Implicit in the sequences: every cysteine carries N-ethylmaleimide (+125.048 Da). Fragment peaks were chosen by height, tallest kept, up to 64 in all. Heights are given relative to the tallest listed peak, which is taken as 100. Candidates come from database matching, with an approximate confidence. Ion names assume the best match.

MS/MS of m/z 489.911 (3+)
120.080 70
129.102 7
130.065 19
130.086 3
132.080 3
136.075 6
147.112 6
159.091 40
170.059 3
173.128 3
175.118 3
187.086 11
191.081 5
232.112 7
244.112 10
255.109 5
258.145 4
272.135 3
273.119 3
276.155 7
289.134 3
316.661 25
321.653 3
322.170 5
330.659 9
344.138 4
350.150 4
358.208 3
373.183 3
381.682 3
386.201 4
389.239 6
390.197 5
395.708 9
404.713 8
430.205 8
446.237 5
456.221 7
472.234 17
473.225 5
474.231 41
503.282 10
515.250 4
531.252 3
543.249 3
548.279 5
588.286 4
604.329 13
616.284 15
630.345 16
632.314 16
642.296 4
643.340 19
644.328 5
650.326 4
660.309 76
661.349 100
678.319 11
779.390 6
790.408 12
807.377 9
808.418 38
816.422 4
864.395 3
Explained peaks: 147.112: y1 +K, 276.155: y2 +E, 389.239: y3 +L, 503.282: y4 +N, 604.329: y5 +T, 661.349: y6 +G, 808.418: y7 +F, 404.713: y7^2+, 548.279: y9^2+ +TW, 272.135: b2 +DR, 373.183: b3 +T, 474.231: b4 +T, 660.309: b5 +W, 330.659: b5^2+, 807.377: b6 +F, 864.395: b7 +G, 129.102: y1-H2O, 130.086: y1-NH3, 258.145: y2-H2O, 643.340: y6-H2O, 644.328: y6-NH3, 322.170: y6-H2O^2+, 790.408: y7-H2O, 395.708: y7-H2O^2+, 255.109: b2-NH3, 456.221: b4-H2O, 642.296: b5-H2O, 321.653: b5-H2O^2+, 446.237: a4, 632.314: a5, 273.119: int GTN, 386.201: int GTNL, 120.080: Imm-F, 159.091: Imm-W
Call: DRTTWFGTNLEK, 0.99
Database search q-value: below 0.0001
Precursor neutral mass: 1466.711 Da

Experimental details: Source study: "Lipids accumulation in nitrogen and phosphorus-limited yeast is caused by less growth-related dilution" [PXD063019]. The study's record names Yarrowia lipolytica and Rhodotorula toruloides. Recorded for this sample: strain: IFO0880; material: cells; method: label-free data-dependent acquisition, Orbitrap Fusion Lumos. Peptides were produced with trypsin as the protease. Spectra were acquired by HCD fragmentation.